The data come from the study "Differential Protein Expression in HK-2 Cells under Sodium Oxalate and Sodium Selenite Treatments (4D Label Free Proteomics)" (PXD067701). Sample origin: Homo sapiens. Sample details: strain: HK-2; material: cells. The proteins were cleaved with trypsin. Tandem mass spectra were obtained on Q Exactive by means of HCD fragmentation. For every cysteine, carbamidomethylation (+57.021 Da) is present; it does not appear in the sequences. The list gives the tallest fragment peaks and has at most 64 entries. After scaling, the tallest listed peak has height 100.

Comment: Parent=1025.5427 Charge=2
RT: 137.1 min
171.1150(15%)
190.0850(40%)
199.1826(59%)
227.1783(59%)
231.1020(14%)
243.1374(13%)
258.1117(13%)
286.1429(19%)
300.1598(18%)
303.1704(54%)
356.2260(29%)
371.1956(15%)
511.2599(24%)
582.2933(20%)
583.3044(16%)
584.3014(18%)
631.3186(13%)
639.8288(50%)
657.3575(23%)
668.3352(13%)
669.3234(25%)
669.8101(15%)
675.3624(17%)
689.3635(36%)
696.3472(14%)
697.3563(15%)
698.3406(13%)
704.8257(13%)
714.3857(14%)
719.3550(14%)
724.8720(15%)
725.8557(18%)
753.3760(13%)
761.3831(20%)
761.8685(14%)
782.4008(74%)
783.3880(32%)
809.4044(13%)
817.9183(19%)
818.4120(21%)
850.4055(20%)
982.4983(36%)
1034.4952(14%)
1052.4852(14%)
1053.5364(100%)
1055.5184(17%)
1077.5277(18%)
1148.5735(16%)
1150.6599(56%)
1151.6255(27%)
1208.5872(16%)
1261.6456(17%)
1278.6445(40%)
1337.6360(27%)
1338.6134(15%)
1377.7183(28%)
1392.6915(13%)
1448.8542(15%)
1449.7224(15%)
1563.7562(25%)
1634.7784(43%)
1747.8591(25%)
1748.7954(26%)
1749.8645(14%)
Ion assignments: 171.1150: internal VA, 190.0850: y2, 199.1826: a2, 227.1783: b2, 243.1374: internal LE, 258.1117: internal ADA, 286.1429: y3-17, 300.1598: internal DAI, 303.1704: y3, 356.2260: b3, 371.1956: internal ADAI, 511.2599: internal PQVAD, 582.2933: internal PQVADA, 583.3044: b5-18, 631.3186: b11-17^2+, 639.8288: b11^2+, 689.3635: b12^2+, 714.3857: b6, 724.8720: b13^2+, 782.4008: b14^2+, 809.4044: b15-17^2+, 817.9183: b15^2+, 982.4983: b8, 1053.5364: b9, 1278.6445: b11, 1377.7183: b12
Matches: {"LLEMNLMHAPQVADAILGN": 0.99}
Mods: none; Elemental formula: C89H148N24O27S2; Backbone bonds with an ion: 12 of 18; Organism: Homo sapiens; Cleavage: one end was not made by the enzyme; Residues the ladder does not order: M4-L6, M7-H8, P10-Q11, G18-N19